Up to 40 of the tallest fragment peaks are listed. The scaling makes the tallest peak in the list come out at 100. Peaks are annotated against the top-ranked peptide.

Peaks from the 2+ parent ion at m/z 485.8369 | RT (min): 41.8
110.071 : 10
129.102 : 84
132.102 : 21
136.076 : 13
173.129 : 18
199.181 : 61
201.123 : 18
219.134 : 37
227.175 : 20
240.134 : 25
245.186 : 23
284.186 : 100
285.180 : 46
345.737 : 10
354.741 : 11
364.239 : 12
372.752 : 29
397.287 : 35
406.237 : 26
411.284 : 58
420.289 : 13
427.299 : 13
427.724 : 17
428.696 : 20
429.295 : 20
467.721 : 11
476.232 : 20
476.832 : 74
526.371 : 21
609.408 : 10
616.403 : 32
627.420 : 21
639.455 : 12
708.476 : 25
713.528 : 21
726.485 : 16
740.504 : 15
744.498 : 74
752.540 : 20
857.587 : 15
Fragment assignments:
199.181 a2
201.123 y2-H2O
219.134 y2
227.175 b2
364.239 y7-NH3 2+
372.752 y7 2+
420.289 y8-H2O 2+
427.299 b8 2+
429.295 y8 2+
476.832 p-H2O 2+
616.403 y6
726.485 y7-H2O
744.498 y7
752.540 b7
857.587 y8
Best match: ILKAKVVTV - probable, 95%
Theoretical neutral mass: 969.6587 Da
Matched intensity: 40%
Protein's organism: Homo sapiens
Observed mass: 969.659 Da
Stretches of unproven order: A4-V7

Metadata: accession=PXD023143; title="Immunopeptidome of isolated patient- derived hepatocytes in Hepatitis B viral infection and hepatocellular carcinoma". Origin (species): Homo sapiens. No protease was used to prepare these peptides. The spectra come from Orbitrap Fusion Lumos, and fragmentation was by HCD.